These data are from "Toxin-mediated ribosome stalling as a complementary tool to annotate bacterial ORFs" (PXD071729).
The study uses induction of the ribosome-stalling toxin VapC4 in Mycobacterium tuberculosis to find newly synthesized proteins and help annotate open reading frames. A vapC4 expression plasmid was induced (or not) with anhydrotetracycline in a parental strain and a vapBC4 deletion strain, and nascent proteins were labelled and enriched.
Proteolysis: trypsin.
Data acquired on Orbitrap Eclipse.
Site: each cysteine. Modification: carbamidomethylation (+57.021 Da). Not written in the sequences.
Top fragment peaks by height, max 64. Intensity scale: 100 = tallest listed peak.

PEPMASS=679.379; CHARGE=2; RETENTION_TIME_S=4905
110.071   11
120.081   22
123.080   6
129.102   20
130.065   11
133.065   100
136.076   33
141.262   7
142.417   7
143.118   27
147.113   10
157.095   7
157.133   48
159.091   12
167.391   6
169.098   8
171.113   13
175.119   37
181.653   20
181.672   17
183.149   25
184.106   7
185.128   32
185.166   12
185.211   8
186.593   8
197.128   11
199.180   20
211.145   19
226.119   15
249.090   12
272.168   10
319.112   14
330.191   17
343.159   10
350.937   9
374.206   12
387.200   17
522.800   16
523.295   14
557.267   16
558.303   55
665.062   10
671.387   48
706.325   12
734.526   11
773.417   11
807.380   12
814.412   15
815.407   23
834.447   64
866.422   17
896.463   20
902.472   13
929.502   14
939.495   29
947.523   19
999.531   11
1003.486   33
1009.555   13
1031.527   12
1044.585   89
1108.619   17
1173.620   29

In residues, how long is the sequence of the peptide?
12 residues.

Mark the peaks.
1044.585 is y9, 834.447 is y7, 558.303 is y5, 157.133 is a2, 671.387 is y6, 175.119 is y1, 136.076 is imm. Y, 185.128 is b2, 1173.620 is y10, 947.523 is y8, 522.800 is y9^2, 929.502 is y8-18, 374.206 is PLY internal, 272.168 is y2

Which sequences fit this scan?
ALEPLYLGTQPR (99%)

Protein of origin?
Uncharacterized protein (Rv1251c, O50466), residues 436 to 447.

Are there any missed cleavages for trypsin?
No, none.